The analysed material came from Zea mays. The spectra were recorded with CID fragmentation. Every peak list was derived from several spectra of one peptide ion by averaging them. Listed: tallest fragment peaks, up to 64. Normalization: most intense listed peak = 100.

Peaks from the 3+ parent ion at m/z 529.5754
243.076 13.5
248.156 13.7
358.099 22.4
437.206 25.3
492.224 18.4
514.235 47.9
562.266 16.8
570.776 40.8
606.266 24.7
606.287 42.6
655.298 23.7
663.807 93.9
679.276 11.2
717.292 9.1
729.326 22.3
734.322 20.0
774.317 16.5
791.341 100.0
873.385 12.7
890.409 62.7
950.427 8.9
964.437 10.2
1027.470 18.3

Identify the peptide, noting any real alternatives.
EMDALHVGQNDETK (0.99)

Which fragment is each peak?
243.076 b2-18, 248.156 y2, 358.099 b3-18, 437.206 internal DALH, 492.224 y4, 514.235 y9^2, 562.266 y10-17^2, 570.776 y10^2, 606.266 y5, 606.287 y11^2, 655.298 y12-17^2, 663.807 y12^2, 679.276 b6-18, 717.292 y6-17, 729.326 y13^2, 734.322 y6, 774.317 y7-17, 791.341 y7, 873.385 y8-17, 890.409 y8, 1027.470 y9